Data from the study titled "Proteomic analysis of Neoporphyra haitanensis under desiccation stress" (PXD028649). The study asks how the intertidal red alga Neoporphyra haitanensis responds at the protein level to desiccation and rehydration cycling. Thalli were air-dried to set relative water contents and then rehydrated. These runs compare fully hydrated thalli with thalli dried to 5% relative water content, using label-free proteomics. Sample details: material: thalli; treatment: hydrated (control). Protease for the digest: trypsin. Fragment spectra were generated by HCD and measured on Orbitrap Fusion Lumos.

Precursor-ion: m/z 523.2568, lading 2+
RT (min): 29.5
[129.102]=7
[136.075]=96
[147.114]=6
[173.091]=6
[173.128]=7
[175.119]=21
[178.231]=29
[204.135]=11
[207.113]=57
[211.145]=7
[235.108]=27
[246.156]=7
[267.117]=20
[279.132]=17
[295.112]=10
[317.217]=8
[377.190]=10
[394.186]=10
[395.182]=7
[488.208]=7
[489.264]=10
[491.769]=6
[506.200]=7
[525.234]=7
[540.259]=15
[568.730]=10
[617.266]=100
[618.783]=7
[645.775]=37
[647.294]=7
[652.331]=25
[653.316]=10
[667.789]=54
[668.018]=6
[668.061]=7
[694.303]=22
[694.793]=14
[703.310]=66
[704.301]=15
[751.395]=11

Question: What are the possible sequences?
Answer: M(ox)FVYGDLGK [0.99]

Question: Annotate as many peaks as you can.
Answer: 147.11: y1, 204.14: y2, 317.22: y3, 489.26: y5, 652.33: y6, 751.40: y7, 295.11: b2, 394.19: b3, 129.10: y1-H2O, 267.12: a2, 136.08: imm. Y

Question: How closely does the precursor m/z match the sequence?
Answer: The calculated m/z is 523.2548, so the error is +3.8 ppm.

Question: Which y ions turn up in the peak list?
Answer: y1, y2, y3, y5, y6 and y7.

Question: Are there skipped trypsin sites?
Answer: No, none.

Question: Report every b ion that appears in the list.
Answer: b2 and b3.